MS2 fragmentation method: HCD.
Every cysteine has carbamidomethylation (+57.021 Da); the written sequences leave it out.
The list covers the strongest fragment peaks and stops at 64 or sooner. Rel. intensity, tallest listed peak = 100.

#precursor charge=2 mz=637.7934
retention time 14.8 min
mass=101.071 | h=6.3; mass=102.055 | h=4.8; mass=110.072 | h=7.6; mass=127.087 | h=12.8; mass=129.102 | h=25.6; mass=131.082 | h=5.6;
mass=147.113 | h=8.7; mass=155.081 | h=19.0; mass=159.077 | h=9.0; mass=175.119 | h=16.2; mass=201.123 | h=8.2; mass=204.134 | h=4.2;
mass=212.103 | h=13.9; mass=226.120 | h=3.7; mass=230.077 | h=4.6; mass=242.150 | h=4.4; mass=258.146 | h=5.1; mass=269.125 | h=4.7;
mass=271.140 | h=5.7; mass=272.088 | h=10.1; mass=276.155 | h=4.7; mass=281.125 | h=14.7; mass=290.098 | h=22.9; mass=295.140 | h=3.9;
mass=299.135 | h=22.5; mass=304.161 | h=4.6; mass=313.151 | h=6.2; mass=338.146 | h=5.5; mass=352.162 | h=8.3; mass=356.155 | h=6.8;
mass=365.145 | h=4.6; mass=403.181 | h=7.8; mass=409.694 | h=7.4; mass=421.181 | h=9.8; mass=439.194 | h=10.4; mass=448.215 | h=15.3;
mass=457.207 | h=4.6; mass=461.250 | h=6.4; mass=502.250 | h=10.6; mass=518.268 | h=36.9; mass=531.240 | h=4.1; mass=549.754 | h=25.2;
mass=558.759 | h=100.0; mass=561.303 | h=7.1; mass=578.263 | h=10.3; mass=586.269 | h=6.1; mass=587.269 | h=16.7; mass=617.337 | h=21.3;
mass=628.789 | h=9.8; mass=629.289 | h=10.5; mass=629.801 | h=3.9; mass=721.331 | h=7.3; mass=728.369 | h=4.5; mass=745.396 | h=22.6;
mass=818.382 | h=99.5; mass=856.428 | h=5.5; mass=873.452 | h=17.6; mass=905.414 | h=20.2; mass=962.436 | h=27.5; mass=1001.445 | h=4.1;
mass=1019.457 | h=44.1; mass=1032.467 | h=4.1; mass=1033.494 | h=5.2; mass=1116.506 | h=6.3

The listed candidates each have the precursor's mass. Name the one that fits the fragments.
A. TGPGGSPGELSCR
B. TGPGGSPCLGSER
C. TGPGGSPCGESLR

Answer: B, TGPGGSPCLGSER. Matched b and y ions by option: 13 for A, 16 for B and 14 for C.

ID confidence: 0.99
Fragment ions:
y1: 175.119
y2: 304.161
y4: 448.215
y5: 561.303
y6: 721.331
y7: 818.382
y7++: 409.694
y8: 905.414
y9: 962.436
y10: 1019.457
y11: 1116.506
y11++: 558.759
y12++: 587.269
b2: 159.077
b4: 313.151
b6: 457.207
y10-H2O: 1001.445
y11-H2O++: 549.754
y12-H2O++: 578.263
b4-H2O: 295.140
b5-H2O: 352.162
b6-H2O: 439.194
a2: 131.082
precursor-H2O++: 628.789
int. GP-CO: 127.087
int. GP: 155.081
int. GPG: 212.103
int. LGS: 258.146
int. GPGG: 269.125
int. PGGS: 299.135
imm E: 102.055
precursor-H2O++ iso1: 629.289